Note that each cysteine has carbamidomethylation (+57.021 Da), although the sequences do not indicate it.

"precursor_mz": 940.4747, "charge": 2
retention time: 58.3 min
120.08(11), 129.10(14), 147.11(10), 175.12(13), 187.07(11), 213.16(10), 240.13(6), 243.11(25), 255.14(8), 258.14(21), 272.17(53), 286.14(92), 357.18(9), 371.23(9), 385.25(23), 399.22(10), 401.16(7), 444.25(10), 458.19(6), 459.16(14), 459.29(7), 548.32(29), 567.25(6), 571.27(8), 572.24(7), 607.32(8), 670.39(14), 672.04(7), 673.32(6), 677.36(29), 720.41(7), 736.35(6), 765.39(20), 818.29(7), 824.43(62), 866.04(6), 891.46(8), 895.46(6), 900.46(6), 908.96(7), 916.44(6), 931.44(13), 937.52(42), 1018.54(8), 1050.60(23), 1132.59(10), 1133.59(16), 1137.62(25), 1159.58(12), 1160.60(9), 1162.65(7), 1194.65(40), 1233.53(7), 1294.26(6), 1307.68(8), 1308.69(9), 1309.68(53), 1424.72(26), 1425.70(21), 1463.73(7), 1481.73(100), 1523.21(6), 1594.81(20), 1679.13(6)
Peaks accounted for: 175.12 is y1 +R, 272.17 is y2 +P, 385.25 is y3 +L, 548.32 is y4 +Y, 677.36 is y5 +E, 824.43 is y6 +F, 937.52 is y7 +L, 1050.60 is y8 +L, 1137.62 is y9 +S, 1194.65 is y10 +G, 1309.68 is y11 +D, 1424.72 is y12 +D, 1481.73 is y13 +G, 1594.81 is y14 +L, 187.07 is b2 +AD, 286.14 is b3 +V, 399.22 is b4 +L, 571.27 is b6 +GD, 255.14 is y2-NH3, 1463.73 is y13-H2O, 258.14 is a3, 371.23 is a4, 213.16 is internal VL, 401.16 is internal LGDD, 120.08 is immonium F
Best match: ADVLGDDGSLLFEYLPR
Certainty: 99%
Formula: C85H130N20O28; Theoretical neutral mass: 1878.9363 Da; Mass error: -0.8 ppm; Intensity explained: 66%; Measured neutral mass: 1878.935 Da; Residues whose order the peaks leave open: A1-D2

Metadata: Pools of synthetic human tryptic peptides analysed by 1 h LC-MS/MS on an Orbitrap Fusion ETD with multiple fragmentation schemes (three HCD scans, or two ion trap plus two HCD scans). Sample details: run type: standard. Method used for fragmentation: HCD. No biological sample was used; the peptides were synthesised.